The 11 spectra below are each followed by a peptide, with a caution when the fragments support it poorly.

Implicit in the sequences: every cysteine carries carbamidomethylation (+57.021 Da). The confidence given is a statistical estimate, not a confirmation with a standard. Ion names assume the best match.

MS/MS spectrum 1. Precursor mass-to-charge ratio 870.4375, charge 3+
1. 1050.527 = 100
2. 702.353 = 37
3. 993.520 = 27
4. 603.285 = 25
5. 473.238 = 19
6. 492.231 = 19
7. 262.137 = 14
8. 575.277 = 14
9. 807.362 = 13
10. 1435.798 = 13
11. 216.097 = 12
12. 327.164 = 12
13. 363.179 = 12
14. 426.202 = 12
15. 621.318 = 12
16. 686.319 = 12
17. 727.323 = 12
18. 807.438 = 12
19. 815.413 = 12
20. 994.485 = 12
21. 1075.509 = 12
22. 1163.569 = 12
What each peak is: 262.137 = y2 +DK, 492.231 = y4 +ET, 993.520 = y9, 1050.527 = y10 +G, 603.285 = b5, 702.353 = b6 +V, 1075.509 = b10, 575.277 = y5-H2O, 426.202 = b4-CH4SO, 216.097 = int SQ
Assignment: VEM[Oxidation]NLVTSQGVGQSIGSVTITETDK
How sure: 0.90
Modifications: oxidation on M3 | Formula: C108H185N29O43S | Share of listed intensity explained: 64% | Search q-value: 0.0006 | Observed mass: 2608.291 Da | Order not shown by the fragments: V1-L5, T7-G10, V11-I15, S17-T21, E22-T23, D24-K25

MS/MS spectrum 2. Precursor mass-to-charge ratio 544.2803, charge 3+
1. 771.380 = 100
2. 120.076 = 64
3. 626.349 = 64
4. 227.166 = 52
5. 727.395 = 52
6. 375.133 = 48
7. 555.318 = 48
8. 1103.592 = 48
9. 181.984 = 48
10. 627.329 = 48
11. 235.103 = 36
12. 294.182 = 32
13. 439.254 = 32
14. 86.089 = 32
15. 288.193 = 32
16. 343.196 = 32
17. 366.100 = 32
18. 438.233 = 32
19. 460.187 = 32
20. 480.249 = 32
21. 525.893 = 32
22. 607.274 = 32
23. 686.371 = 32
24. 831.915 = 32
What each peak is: 294.182 = y2 +FK, 480.249 = y4 +AD, 627.329 = y5 +F, 771.380 = y7 +GS, 555.318 = b6, 626.349 = b7 +A
Assignment: VAEAIAASFGSFADFK
How sure: 0.90
Modifications: none | Formula: C76H111N17O23 | Share of listed intensity explained: 32% | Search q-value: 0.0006 | Observed mass: 1629.819 Da | Order not shown by the fragments: V1-A6, S8-F9, G10-S11, A13-D14, F15-K16

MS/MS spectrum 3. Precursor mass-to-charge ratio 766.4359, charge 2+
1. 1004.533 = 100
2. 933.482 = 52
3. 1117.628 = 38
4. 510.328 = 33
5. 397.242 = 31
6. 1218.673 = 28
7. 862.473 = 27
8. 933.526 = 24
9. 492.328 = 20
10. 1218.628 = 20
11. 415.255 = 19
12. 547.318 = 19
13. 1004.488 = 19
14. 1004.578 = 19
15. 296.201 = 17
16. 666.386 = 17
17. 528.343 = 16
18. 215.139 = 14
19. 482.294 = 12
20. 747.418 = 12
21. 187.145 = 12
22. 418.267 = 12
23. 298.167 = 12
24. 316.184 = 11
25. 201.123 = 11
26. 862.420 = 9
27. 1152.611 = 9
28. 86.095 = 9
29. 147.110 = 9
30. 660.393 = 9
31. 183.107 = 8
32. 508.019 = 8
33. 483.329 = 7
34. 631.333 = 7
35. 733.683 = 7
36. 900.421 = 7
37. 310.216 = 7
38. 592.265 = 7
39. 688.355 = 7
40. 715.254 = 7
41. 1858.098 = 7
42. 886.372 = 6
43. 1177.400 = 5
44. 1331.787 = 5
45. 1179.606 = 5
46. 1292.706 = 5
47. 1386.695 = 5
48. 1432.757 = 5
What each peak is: 418.267 = y4, 547.318 = y5 +E, 660.393 = y6 +I, 747.418 = y7 +S, 933.482 = y9 +AD, 1004.533 = y10 +A, 1117.628 = y11 +I, 1218.673 = y12 +T, 666.386 = y13²⁺ +I, 201.123 = b2 +VT, 415.255 = b4 +IT, 528.343 = b5 +I, 296.201 = b3-H2O, 397.242 = b4-H2O, 510.328 = b5-H2O, 187.145 = int TI-CO, 215.139 = int TI, 86.095 = imm L/I
Assignment: VTITIAADSIETAVK
How sure: 0.99
Modifications: none | Formula: C67H118N16O24 | Share of listed intensity explained: 59% | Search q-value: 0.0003 | Observed mass: 1530.857 Da | Order not shown by the fragments: V1-T2, A7-D8, T12-K15

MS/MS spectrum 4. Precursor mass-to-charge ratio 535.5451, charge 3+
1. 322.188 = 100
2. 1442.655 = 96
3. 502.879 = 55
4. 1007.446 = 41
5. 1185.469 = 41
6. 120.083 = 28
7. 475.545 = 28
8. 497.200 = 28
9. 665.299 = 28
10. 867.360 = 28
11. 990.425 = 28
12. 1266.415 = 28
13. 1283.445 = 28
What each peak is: 322.188 = y2 +FR, 665.299 = y5 +NND, 867.360 = y7 +SD, 1283.445 = b11, 1185.469 = b11-H3PO4, 1266.415 = b11-NH3, 502.879 = p-H3PO4³⁺, 120.083 = imm F
Assignment: HS[Phospho]M[Oxidation]KASSDNNDFR
How sure: 0.65
Alternatives: HSM[Oxidation]KAS[Phospho]SDNNDFR - 0.25
Observed mass: 1603.613 Da

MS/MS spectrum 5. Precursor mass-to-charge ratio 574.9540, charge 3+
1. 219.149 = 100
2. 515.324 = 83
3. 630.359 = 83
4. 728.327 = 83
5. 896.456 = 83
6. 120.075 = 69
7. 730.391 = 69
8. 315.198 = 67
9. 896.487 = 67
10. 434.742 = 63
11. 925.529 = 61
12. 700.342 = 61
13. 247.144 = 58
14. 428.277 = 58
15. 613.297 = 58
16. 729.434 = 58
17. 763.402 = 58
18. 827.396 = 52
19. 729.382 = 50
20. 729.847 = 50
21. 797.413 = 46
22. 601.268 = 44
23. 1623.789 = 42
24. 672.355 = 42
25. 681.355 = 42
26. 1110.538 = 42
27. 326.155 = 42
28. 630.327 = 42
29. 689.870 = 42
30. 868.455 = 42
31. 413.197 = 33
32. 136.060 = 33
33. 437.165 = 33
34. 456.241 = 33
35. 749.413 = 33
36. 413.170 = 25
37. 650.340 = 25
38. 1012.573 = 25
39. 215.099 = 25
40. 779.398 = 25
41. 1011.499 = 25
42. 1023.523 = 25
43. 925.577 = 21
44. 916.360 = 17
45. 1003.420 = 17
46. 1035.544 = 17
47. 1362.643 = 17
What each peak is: 728.327 = y6, 827.396 = y7 +V, 1023.523 = y9 +PV, 1623.789 = y14, 247.144 = b2 +VF, 613.297 = b5 +QTH, 700.342 = b6 +S, 896.456 = b8 +PV, 1110.538 = b10 +VD, 315.198 = y3-H3PO4, 515.324 = y5-H3PO4, 925.529 = y9-H3PO4, 1012.573 = y10-H3PO4, 689.870 = y13-H3PO4²⁺, 729.847 = y13-H2O²⁺, 763.402 = y14-H3PO4²⁺, 779.398 = b7-H2O, 219.149 = a2
Assignment: VFQTHSPVVDSIS[Phospho]VK
How sure: 0.98
Modifications: phosphorylation on S13 | Formula: C74H120N19O26P | Share of listed intensity explained: 46% | Observed mass: 1721.840 Da | Order not shown by the fragments: Q3-H5, P7-V8, S11-K15

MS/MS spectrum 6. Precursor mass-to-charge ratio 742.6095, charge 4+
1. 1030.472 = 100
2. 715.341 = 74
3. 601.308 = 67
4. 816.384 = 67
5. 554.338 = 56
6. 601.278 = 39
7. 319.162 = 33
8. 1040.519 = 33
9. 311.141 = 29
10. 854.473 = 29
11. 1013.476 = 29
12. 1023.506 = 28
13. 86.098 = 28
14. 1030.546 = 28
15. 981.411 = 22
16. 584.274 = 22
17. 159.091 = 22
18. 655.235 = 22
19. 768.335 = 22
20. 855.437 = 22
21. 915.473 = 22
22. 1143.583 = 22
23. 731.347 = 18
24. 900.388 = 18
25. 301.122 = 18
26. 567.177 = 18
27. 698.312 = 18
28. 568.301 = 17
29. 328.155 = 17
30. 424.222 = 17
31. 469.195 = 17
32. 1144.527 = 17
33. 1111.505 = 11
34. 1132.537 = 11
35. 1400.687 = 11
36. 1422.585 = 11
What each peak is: 319.162 = y3 +GDK, 715.341 = y7, 816.384 = y8 +T, 1030.472 = y10 +DV, 1143.583 = y11 +I, 1400.687 = y14 +GEA, 554.338 = b5, 1040.519 = b9, 584.274 = y6-NH3, 698.312 = y7-NH3, 311.141 = b3-NH3, 424.222 = b4-NH3, 1023.506 = b9-NH3, 86.098 = imm L/I, 159.091 = imm W
Assignment: QQALINGEWLDANNGEAIDVTNPANGDK
How sure: 0.90
Modifications: none | Formula: C125H195N37O47 | Share of listed intensity explained: 54% | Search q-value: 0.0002 | Observed mass: 2966.409 Da | Order not shown by the fragments: Q1-I5, N6-W9, L10-N14, G15-A17, D19-V20, N22-N25, G26-K28

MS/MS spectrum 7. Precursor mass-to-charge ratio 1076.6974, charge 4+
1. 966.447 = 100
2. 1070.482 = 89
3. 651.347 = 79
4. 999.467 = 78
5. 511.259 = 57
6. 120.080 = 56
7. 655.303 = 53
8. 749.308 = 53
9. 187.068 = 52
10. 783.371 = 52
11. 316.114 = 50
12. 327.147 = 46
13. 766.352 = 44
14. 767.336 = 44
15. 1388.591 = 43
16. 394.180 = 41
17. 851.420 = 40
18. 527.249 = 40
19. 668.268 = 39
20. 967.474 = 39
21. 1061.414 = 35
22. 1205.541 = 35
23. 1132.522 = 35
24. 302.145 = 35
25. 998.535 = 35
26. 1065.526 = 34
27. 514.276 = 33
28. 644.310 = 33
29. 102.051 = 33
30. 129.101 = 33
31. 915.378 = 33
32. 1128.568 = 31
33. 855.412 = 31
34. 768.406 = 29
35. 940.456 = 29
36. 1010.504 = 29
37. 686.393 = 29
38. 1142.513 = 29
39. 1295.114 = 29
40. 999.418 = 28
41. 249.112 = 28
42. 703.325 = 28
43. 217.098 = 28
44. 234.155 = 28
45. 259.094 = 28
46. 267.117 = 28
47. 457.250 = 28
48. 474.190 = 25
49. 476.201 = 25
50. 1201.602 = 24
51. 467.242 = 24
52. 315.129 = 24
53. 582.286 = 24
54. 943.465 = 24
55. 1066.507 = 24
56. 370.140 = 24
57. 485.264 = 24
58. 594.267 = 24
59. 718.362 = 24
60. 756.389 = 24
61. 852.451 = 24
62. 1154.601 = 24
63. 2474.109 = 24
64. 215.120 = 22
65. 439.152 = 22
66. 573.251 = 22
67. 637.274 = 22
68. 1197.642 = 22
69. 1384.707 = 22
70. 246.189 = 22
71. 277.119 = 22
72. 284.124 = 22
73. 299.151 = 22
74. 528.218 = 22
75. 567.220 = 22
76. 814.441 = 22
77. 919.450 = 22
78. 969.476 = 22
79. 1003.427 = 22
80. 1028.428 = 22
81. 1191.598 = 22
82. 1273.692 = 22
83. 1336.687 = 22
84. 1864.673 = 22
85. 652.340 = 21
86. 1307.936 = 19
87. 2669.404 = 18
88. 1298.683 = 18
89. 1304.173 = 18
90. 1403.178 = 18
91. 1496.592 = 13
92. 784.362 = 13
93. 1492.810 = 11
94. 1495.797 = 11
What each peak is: 511.259 = y4, 655.303 = y6 +GS, 783.371 = y7 +Q, 999.418 = y9 +SE, 1070.482 = y10 +A, 1388.591 = y13 +SCA, 439.152 = b4, 567.220 = b5 +Q, 668.268 = b6 +T, 767.336 = b7 +V, 1061.414 = b9 +M[Oxidation]M[Oxidation], 766.352 = y7-NH3, 749.308 = b7-H2O, 315.129 = int EQG, 120.080 = imm F
Assignment: DGEHQTVM[Oxidation]M[Oxidation]GWTGDNGDPDNFFATLFSCAASEQGSNYSK
How sure: 0.90
Modifications: oxidation on M8 and oxidation on M9 | Formula: C181H259N49O68S3 | Share of listed intensity explained: 23% | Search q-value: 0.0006 | Observed mass: 4302.760 Da | Order not shown by the fragments: D1-H4, G10-F26, S27-A29, S31-E32, G34-S35, N36-K39

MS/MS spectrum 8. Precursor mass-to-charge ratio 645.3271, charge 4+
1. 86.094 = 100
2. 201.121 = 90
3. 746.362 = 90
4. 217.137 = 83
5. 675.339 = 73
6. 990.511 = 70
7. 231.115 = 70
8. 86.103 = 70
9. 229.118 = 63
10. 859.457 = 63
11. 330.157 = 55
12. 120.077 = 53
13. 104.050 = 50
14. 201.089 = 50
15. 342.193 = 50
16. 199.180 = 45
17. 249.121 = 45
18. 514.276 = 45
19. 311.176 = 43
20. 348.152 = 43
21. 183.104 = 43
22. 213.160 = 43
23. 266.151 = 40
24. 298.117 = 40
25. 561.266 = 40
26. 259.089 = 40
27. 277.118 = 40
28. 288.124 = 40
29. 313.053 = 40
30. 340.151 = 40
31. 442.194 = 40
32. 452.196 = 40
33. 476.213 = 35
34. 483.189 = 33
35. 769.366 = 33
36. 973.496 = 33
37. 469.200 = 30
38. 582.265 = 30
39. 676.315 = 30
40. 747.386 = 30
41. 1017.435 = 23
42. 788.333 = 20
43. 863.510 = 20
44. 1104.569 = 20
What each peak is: 675.339 = y6, 746.362 = y7 +A, 859.457 = y8 +I, 990.511 = y9 +M, 229.118 = b2 +LD, 201.121 = a2, 86.094 = imm L/I, 104.050 = imm M
Assignment: LDIATGETVEFAEVLMIANGEEVK
How sure: 0.60
Observed mass: 2577.279 Da

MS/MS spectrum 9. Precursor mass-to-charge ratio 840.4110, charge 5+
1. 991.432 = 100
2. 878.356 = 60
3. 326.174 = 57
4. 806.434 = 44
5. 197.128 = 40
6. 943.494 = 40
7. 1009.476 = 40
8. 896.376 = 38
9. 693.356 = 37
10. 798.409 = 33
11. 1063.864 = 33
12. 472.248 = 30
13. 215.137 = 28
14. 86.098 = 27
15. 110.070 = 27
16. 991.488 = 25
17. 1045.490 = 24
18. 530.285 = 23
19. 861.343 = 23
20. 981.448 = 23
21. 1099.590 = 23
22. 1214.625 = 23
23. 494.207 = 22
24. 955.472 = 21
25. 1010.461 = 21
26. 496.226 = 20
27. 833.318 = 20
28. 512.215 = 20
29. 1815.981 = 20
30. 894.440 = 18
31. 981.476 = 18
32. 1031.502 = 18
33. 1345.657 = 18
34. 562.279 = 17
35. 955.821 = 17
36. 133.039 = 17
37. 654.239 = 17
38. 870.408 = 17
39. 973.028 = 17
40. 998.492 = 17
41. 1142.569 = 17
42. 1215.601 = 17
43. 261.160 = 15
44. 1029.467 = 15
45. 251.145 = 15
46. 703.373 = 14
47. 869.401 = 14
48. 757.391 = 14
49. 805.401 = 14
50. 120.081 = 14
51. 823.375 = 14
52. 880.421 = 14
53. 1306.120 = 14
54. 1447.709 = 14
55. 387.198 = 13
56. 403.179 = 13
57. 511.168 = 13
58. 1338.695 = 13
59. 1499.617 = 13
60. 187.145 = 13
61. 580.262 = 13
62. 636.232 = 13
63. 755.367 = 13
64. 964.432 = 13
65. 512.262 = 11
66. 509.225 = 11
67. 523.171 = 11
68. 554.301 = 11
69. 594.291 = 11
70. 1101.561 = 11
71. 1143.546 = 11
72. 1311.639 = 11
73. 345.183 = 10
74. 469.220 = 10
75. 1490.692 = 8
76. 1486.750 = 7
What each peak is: 693.356 = y6, 806.434 = y7 +L, 943.494 = y8 +H, 472.248 = y8²⁺, 1099.590 = y10 +GV, 1214.625 = y11 +D, 1345.657 = y12 +M, 805.401 = y14²⁺ +TY, 955.472 = y24³⁺, 998.492 = y25³⁺ +E, 1031.502 = y26³⁺ +V, 1063.864 = y27³⁺ +P, 1101.561 = y28³⁺ +I, 896.376 = b7, 1447.709 = b12, 1490.692 = y13-H2O, 878.356 = b7-H2O, 991.432 = b8-H2O, 496.226 = b8-H2O²⁺, 594.291 = b10-H2O²⁺, 215.137 = a2, 197.128 = int PV, 494.207 = int QNHN, 86.098 = imm L/I, 110.070 = imm H
Assignment: ELCQNHNIPVELIQCRVNEIETYMDGVHLICTTAK
How sure: 0.90
Modifications: only the fixed ones | Formula: C178H289N51O58S4 | Share of listed intensity explained: 45% | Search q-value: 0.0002 | Observed mass: 4197.019 Da | Order not shown by the fragments: E1-N7, I13-E21, T22-Y23, G26-V27, I30-K35

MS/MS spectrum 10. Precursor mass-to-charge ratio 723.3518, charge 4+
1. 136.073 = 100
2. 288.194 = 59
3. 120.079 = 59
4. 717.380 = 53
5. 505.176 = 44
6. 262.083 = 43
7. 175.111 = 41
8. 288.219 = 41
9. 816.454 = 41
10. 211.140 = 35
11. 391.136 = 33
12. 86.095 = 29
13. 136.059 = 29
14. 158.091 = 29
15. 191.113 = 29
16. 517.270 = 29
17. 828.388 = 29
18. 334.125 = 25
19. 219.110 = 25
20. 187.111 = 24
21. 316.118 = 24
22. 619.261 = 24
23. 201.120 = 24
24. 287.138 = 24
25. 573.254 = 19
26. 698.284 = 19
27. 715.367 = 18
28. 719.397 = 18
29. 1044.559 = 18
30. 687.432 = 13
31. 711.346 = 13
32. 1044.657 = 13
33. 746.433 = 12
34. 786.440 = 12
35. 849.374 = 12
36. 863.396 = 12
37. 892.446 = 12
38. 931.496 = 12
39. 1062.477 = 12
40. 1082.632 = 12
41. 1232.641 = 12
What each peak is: 517.270 = y4, 717.380 = y6 +SL, 816.454 = y7 +V, 931.496 = y8 +D, 1044.559 = y9 +L, 1232.641 = y11 +ST, 262.083 = b2 +M[Oxidation]N, 391.136 = b3 +E, 505.176 = b4 +N, 828.388 = b7 +LPL, 1062.477 = b9 +YA, 158.091 = y1-NH3, 698.284 = b6-NH3, 201.120 = int SL, 219.110 = int AF, 86.095 = imm L/I, 120.079 = imm F, 136.073 = imm Y
Assignment: M[Oxidation]NENLPLYAFANTYSTLDVSLNDLR
How sure: 0.90
Modifications: oxidation on M1 | Formula: C127H196N32O43S | Share of listed intensity explained: 54% | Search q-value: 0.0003 | Observed mass: 2889.378 Da | Order not shown by the fragments: M1-N2, L5-L7, Y8-A9, F10-Y14, S15-T16, S20-L21, N22-R25

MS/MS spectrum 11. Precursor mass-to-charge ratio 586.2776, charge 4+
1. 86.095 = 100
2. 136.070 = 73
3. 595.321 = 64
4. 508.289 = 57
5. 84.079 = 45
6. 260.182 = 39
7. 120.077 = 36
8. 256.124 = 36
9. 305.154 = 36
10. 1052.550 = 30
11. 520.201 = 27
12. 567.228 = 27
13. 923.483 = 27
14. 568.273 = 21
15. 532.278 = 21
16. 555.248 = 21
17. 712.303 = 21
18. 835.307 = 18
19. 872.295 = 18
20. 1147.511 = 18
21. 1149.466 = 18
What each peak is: 508.289 = y4, 595.321 = y5 +S, 923.483 = y8 +TNL, 1052.550 = y9 +E, 520.201 = b4, 86.095 = imm L/I
Assignment: M[Oxidation]KDEEWNDIIETNLSSVFR
How sure: 0.90
Modifications: oxidation on M1 | Formula: C101H156N26O36S | Share of listed intensity explained: 40% | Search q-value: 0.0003 | Observed mass: 2341.081 Da | Order not shown by the fragments: M1-E4, E5-I10, T12-L14, S16-R19

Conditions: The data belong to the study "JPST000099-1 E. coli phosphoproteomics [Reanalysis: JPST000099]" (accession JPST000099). Sample origin: Escherichia coli. The proteins underwent trypsin digestion. Instrument | TripleTOF 5600.